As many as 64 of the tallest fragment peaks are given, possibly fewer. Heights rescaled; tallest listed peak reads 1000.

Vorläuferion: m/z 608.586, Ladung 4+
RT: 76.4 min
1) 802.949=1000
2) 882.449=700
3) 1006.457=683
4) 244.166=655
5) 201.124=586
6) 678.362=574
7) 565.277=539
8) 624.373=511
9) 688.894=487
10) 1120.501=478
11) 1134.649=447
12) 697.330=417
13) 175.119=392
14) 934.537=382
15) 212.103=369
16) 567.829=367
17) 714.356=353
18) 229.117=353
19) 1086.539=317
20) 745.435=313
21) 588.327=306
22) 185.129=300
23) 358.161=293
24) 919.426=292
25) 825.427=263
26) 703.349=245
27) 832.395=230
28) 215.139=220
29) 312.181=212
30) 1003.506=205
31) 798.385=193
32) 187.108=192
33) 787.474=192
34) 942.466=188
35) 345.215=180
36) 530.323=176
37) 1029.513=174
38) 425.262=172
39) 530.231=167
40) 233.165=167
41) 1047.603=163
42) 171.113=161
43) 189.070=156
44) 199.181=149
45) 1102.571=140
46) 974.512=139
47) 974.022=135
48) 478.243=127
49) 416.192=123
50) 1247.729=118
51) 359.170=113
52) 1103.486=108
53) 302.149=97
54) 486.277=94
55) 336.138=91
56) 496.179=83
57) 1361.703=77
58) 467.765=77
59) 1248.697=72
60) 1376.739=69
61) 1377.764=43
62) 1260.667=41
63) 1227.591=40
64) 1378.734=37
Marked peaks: 802.949 is y14²⁺; 244.166 is y2; 624.373 is y11²⁺; 688.894 is y12²⁺; 1134.649 is y10; 697.330 is b7-NH3; 934.537 is y8; 567.829 is y10²⁺; 714.356 is b7; 745.435 is y13²⁺; 185.129 is b2; 358.161 is int(DIE); 312.181 is y8³⁺; 787.474 is y7; 942.466 is b9; 345.215 is y3; 530.323 is y5; 416.192 is int(GPFN); 1247.729 is y11; 359.170 is int(PFN); 302.149 is int(GPF); 486.277 is b5; 467.765 is y8²⁺
Likeliest peptide: AIGPFNNIDIEISLFEKGKTPK (0.99)
Elemental formula: C112H179N27O33 | Intensity explained: 42% | Bonds covered: 13 of 21 | Protein's organism: Mus musculus | Order taken from the database: A1-I2, G3-F5, S13-L14, E16-K17, G18-K19, P21-K22
Another precursor seems to contribute: MGFGFLSMTAR (2+, m/z 609.29): 175.119 is y1; 189.070 is b2; 336.138 is b3; 478.243 is y4; 565.277 is y5; 678.362 is y6; 825.427 is y7; 882.449 is y8; 1029.513 is y9; 1086.539 is y10

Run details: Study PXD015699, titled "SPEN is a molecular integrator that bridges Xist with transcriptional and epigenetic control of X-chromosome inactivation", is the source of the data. The sample was obtained from Mus musculus. Sample conditions: material: nuclear extract; extract: GFP-trap immunoprecipitate. The protein sample was treated with trypsin for digestion. Spectra were acquired by HCD fragmentation; the instrument was Q Exactive HF-X.